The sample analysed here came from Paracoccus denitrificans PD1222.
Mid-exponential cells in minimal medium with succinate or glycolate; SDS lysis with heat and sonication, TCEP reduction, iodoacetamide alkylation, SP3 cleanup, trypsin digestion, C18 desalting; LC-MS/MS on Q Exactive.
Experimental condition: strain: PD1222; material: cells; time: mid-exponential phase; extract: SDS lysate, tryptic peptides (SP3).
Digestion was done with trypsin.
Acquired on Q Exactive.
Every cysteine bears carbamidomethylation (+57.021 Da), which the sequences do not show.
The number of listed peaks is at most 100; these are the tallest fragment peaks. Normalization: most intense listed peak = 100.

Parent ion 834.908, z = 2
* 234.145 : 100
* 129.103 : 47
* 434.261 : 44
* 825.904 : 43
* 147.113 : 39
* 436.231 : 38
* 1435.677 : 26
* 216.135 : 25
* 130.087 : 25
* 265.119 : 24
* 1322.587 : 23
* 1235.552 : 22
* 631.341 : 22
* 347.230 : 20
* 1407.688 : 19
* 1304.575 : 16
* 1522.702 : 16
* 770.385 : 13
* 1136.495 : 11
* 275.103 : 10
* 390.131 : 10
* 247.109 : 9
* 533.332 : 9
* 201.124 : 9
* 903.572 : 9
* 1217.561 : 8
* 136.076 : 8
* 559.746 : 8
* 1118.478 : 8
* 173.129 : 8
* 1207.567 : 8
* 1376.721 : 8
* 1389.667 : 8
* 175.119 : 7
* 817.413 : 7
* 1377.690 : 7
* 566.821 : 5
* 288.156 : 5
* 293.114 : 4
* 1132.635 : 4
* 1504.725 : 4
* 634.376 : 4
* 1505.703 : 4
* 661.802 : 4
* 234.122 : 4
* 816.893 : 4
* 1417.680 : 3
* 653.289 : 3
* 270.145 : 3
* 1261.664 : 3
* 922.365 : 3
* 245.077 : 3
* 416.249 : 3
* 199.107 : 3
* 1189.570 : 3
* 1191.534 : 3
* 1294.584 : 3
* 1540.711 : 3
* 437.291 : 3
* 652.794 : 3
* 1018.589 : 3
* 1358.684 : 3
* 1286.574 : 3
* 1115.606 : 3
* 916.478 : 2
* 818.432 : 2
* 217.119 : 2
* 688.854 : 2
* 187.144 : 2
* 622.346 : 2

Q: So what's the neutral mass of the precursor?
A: (m/z − 1.00728) × 2 = 1667.801 Da.

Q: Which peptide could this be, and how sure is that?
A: EYDENDRLTVSLSK
ID confidence: 99%
Other candidates: nothing close

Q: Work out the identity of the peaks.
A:
147.113: y1
234.145: y2
347.230: y3
434.261: y4
533.332: y5
634.376: y6
903.572: y8
1018.589: y9
1132.635: y10
566.821: y10++
1261.664: y11
631.341: y11++
1376.721: y12
688.854: y12++
770.385: y13++
293.114: b2
922.365: b7
1136.495: b9
1235.552: b10
1322.587: b11
661.802: b11++
1435.677: b12
1522.702: b13
129.103: y1-H2O
130.087: y1-NH3
216.135: y2-H2O
217.119: y2-NH3
416.249: y4-H2O
1115.606: y10-NH3
1358.684: y12-H2O
275.103: b2-H2O
390.131: b3-H2O
1118.478: b9-H2O
559.746: b9-H2O++
1217.561: b10-H2O
1304.575: b11-H2O
652.794: b11-H2O++
653.289: b11-NH3++
1417.680: b12-H2O
265.119: a2
1207.567: a10
1294.584: a11
825.904: p-H2O++
173.129: int. TV-CO
201.124: int. TV
245.077: int. DE
270.145: int. TVS-H2O
288.156: int. TVS
136.076: immonium Y